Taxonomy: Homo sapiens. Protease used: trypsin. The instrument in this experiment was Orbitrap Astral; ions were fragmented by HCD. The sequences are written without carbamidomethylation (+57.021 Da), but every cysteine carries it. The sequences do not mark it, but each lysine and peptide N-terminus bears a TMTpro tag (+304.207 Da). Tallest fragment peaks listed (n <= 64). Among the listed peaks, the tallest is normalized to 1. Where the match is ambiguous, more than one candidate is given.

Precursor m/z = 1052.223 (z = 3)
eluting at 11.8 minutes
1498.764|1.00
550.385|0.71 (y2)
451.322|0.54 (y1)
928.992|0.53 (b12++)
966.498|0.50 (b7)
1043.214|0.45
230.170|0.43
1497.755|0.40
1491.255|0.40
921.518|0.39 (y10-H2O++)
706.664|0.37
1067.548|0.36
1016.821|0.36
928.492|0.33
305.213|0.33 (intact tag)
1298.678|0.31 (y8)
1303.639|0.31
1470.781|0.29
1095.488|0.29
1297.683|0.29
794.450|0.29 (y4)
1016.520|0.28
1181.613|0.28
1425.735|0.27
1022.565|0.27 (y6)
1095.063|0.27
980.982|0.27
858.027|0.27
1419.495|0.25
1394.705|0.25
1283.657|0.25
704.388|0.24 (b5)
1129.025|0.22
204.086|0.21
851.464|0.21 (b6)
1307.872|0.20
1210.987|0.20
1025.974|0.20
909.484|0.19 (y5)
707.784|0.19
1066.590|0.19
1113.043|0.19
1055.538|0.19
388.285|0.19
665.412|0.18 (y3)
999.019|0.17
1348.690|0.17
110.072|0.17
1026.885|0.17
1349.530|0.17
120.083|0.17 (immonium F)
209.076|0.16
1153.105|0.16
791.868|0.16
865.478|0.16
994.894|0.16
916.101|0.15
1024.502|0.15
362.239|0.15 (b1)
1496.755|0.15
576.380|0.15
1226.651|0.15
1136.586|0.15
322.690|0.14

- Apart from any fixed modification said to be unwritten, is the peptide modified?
  Negative.

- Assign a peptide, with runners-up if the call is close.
  GVEGGFDLSEEKFELDEDVK
Confidence in the match: 0.99
Other possibilities: nothing close

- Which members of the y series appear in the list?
  y1, y2, y3, y4, y5, y6 and y8.